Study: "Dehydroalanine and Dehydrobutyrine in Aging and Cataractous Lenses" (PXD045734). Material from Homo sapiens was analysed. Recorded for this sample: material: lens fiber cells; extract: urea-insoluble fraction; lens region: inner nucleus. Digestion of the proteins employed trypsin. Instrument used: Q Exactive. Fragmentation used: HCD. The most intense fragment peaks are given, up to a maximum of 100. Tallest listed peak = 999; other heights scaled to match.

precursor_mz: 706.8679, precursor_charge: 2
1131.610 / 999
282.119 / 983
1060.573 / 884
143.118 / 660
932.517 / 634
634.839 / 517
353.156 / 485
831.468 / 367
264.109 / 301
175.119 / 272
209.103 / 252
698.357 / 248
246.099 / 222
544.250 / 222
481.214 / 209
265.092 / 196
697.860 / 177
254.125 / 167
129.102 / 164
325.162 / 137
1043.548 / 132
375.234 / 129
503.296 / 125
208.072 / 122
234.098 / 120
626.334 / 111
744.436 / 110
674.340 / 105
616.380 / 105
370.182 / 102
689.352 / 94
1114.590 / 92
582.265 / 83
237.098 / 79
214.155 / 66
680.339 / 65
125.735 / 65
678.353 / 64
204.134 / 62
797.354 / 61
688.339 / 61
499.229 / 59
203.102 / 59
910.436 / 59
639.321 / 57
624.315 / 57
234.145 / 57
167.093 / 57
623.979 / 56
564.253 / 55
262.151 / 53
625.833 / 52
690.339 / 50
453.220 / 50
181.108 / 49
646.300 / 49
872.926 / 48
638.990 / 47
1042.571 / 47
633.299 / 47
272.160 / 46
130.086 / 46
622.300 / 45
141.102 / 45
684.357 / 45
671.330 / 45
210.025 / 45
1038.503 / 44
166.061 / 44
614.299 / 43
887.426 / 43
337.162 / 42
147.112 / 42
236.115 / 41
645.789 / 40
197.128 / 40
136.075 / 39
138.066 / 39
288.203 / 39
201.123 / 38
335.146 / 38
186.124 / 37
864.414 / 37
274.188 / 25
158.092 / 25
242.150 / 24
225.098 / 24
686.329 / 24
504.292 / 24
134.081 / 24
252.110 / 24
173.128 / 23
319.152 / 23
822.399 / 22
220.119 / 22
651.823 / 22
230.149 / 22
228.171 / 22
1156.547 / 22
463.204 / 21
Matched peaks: 1131.610 [y10+]; 282.119 [b3+]; 1060.573 [y9+]; 932.517 [y8+]; 634.839 [y11++]; 353.156 [b4+]; 831.468 [y7+]; 264.109 [b3-H2O+]; 175.119 [y1+]; 209.103 [int(HA)]; 698.357 [prec-NH3++]; 481.214 [b5+]; 697.860 [prec-H2O++]; 254.125 [a3+]; 325.162 [a4+]; 1043.548 [y9-NH3+]; 375.234 [y3+]; 503.296 [y4+]; 744.436 [y6+]; 616.380 [y5+]; 1114.590 [y10-NH3+]; 582.265 [b6+]; 214.155 [int(QI-CO)]; 678.353 [y12++]; 797.354 [b8+]; 910.436 [b9+]; 564.253 [b6-H2O+]; 625.833 [y11-H2O++]; 453.220 [a5+]; 181.108 [int(HA-CO)]; 1042.571 [y9-H2O+]; 1038.503 [b10+]; 337.162 [int(HAQ)]; 288.203 [y2+]; 201.123 [int(SI)]; 158.092 [y1-NH3+]; 242.150 [int(QI)]; 225.098 [int(SH)]; 173.128 [int(SI-CO)]; 463.204 [b5-H2O+]
Peptide call: GSHAQTSQIQSIR - 99%
PTMs: none; Formula: C57H97N21O21; Calculated mass: 1411.7168 Da; Matched intensity: 66%; Bond coverage: 12 of 12; From protein: Beta-crystallin A3 (CRYBA1, P05813); Species: Homo sapiens; Neutral mass: 1411.721 Da; Termini: one end was not made by the enzyme; Stretches of unproven order: none